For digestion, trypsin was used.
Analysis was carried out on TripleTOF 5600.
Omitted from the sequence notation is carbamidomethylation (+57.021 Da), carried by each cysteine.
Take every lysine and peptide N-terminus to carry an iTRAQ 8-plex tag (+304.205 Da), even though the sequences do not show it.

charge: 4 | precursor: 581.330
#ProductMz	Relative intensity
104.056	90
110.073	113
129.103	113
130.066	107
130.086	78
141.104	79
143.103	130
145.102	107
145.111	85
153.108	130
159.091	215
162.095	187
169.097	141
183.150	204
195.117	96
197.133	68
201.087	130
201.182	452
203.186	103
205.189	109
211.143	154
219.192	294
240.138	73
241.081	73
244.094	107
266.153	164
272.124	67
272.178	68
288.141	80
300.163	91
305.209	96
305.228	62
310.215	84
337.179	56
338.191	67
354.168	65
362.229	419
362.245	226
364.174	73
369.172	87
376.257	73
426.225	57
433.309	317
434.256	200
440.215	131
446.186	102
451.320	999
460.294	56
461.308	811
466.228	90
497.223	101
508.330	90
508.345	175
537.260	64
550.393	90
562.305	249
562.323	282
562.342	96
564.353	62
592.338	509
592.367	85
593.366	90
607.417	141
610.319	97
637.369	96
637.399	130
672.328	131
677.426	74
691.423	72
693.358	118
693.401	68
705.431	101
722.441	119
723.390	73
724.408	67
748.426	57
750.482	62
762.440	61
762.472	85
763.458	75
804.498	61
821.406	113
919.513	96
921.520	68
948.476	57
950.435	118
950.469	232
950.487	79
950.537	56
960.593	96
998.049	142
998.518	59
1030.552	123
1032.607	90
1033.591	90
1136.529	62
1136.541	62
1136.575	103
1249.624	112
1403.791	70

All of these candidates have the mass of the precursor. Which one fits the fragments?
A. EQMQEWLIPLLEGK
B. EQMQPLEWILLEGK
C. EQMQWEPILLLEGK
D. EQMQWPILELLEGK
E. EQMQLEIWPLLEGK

A; EQMQEWLIPLLEGK. The counts of b and y ions that match are 10 for A, 6 for B, 7 for C, 6 for D and 7 for E.

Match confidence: 99%
Fragment ions:
451.320	y1+
508.345	y2+
960.593	y6+
434.256	b1+
562.305	b2+
693.358	b3+
821.406	b4+
950.469	b5+
1136.529	b6+
1249.624	b7+
433.309	y1-H2O+
159.091	imm(W)